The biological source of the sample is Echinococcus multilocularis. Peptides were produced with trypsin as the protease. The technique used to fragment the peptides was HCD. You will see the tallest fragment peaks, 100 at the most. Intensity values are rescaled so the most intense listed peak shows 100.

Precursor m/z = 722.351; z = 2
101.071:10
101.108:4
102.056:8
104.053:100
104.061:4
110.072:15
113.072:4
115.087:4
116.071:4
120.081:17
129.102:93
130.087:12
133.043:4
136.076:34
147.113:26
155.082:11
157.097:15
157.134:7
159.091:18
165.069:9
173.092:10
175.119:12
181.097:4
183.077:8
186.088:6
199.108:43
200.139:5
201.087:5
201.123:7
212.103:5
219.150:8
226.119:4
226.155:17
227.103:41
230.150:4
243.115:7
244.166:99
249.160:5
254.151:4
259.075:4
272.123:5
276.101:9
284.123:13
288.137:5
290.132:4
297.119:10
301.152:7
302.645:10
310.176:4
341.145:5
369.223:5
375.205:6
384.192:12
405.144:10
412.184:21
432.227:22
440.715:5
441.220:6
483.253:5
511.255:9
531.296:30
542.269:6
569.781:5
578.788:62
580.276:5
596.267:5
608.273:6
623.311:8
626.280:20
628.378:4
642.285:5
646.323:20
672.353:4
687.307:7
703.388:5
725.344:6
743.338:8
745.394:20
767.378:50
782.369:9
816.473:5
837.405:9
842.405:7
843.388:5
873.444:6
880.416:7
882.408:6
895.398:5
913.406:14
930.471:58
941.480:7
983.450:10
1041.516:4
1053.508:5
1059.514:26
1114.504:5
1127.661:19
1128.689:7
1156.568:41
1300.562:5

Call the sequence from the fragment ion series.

A neutral mass of 1442.687 Da follows from the precursor at m/z 722.351 with charge 2+.

y series | from C-terminus | start H2O + H+ (19.018):
y1 147.113: +128.095 = K
y2 244.166: +97.053 = P
y3 375.205: +131.039 = M
y4 432.227: +57.022 = G
y5 531.296: +99.069 = V
y6 646.323: +115.027 = D
y7 745.394: +99.071 = V
y8 873.444: +128.050 = Q
y9 930.471: +57.027 = G
y10 1059.514: +129.043 = E
y11 1156.568: +97.054 = P
Remaining mass between the last y ion and MH+: 287.13 = tentatively M + R, or T + W, order unknown

b ladder as read from the N-terminus, with a proton (1.007) as the base:
b? 157.097: +156.090 = tentatively R, or G + V, order unknown
b? 288.137: +131.040 = M
b? 913.406: +625.269 = a gap, left open

Together the steps give (156.090 Da)MPEGQVDVGMPK, with each open stretch written as its mass.

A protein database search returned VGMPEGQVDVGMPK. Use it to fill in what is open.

156.090 = VG (calculated 156.090)
The whole peptide comes to 1442.690 Da, against 1442.687 measured.

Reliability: 0.99
Annotation:
147.113	y1+
244.166	y2+
375.205	y3+
432.227	y4+
531.296	y5+
646.323	y6+
745.394	y7+
873.444	y8+
930.471	y9+
1059.514	y10+
1156.568	y11+
578.788	y11++
157.097	b2+
288.137	b3+
913.406	b9+
130.087	y1-NH3+
226.155	y2-H2O+
569.781	y11-H2O++
895.398	b9-H2O+
129.102	a2+
186.088	internal GQ
199.108	internal PE-CO
227.103	internal PE
272.123	internal DVG
284.123	internal PEG
412.184	internal PEGQ
511.255	internal PEGQV
626.280	internal PEGQVD
101.071	immonium Q
101.108	immonium K
102.056	immonium E
104.053	immonium M